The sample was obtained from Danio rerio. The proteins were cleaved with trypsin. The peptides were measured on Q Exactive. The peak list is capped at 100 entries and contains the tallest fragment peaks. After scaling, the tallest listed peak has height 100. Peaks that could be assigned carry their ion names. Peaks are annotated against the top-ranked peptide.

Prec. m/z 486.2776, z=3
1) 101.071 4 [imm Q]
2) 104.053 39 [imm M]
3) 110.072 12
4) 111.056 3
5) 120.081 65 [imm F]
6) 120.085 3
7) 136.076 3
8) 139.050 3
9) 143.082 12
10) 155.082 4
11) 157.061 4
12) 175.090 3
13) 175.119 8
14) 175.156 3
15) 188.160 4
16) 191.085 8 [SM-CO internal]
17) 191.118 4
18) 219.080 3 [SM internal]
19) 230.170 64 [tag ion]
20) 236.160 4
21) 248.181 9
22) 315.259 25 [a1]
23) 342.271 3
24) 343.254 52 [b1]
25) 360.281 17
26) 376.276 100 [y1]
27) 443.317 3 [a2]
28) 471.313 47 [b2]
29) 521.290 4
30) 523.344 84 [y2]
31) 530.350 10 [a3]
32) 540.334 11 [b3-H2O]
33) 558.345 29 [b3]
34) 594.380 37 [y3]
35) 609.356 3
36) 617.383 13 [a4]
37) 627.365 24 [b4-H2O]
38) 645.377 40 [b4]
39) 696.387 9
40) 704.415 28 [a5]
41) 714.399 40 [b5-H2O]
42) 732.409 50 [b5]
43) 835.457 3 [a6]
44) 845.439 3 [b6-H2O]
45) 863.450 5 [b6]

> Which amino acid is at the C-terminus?
Lysine, symbol K.

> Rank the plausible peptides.
(tmt)-IQSSSMAFK(tmt)
P(correct): 99%

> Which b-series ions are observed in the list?
b1, b2, b3, b4, b5 and b6.

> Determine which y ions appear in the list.
y1, y2 and y3.